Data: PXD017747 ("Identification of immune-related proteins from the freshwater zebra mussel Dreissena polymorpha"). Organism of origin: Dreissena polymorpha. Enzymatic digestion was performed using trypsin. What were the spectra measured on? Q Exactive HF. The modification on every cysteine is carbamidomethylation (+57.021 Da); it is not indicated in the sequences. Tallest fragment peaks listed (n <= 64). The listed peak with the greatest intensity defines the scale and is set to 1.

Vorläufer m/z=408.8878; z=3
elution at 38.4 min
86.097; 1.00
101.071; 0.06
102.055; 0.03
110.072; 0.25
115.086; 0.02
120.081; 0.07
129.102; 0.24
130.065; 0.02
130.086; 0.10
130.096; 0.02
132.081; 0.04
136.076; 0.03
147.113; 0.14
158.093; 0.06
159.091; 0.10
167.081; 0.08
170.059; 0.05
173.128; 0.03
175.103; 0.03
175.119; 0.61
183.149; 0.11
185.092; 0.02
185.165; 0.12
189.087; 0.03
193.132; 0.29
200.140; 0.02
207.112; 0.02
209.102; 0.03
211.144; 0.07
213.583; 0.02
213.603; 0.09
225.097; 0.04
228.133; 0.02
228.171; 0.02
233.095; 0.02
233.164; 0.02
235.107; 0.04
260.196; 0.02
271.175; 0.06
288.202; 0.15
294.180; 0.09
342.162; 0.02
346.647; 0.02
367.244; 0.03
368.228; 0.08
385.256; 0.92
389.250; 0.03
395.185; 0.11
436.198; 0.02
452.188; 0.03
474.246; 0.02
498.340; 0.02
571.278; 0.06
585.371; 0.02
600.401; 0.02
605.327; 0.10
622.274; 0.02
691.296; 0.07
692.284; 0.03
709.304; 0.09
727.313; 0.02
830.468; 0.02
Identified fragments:
- y1, 175.119
- y2, 288.202
- y3, 385.256
- y3²⁺, 193.132
- y4, 498.340
- y5, 585.371
- y8, 830.468
- b3, 395.185
- b7, 727.313
- y1-NH3, 158.093
- y2-NH3, 271.175
- y3-H2O, 367.244
- y3-NH3, 368.228
- b3-H2O²⁺, 189.087
- b6-H2O, 622.274
- b7-H2O, 709.304
- int(IP-CO), 183.149
- int(AH), 209.102
- int(IP), 211.144
- int(HS), 225.097
- immonium L/I, 86.097
- immonium H, 110.072
- immonium W, 159.091
Top hit: WAHSGTSIPLR
Confidence: very strong, 99%
PTMs: none | Precursor mass error: +0.4 ppm | Matched intensity: 69% | Bond coverage: 6 of 10 | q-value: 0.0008 | Taxon: Dreissena polymorpha